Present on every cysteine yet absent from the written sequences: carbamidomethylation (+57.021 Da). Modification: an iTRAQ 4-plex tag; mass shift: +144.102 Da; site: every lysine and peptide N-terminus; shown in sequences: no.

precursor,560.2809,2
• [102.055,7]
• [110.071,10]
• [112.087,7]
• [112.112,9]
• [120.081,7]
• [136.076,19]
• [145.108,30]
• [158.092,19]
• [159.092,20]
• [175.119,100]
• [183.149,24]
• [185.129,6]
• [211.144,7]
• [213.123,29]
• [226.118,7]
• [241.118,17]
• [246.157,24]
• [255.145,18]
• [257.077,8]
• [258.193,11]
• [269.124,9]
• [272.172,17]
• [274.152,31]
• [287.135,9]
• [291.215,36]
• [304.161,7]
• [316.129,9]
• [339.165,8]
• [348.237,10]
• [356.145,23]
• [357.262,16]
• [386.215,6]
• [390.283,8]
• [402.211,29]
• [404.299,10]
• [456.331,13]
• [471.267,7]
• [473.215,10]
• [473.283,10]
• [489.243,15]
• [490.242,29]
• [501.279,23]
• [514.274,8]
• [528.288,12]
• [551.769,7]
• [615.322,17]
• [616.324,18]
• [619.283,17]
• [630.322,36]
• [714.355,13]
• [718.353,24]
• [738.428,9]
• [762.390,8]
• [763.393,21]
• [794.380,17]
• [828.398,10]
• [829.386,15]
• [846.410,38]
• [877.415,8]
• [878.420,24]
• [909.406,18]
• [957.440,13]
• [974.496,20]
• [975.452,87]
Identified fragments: 175.119: y1 +R, 304.161: y2 +E, 490.242: y3 +W, 619.283: y4 +E, 718.353: y5 +V, 846.410: y6 +Q, 274.152: b1 +E, 402.211: b2 +Q, 501.279: b3 +V, 630.322: b4 +E, 158.092: y1-NH3, 287.135: y2-NH3, 473.215: y3-NH3, 828.398: y6-H2O, 829.386: y6-NH3, 246.157: a1, 473.283: a3, 551.769: parent-NH3^2, 102.055: immonium E, 112.087: immonium R-NH3, 159.092: immonium W, 145.108: tag ion
Peptide candidates:
1. EQVEWER [99%]
Mods: only the fixed ones
Formula: C46[13C]3H74N13[15N]O16
Precursor error: -0.5 ppm
Explained intensity: 43%
Bond coverage: 6 of 6
Protein match: Protein enabled homolog (Enah, Q03173)
Organism: Mus musculus
Stretches of unproven order: none

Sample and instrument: This sample is of Mus musculus origin. Experimental condition: material: sperm; itraq mix: Cmtm4 knockout and wild type. Digested with trypsin. Mass spectrometer used: Q Exactive.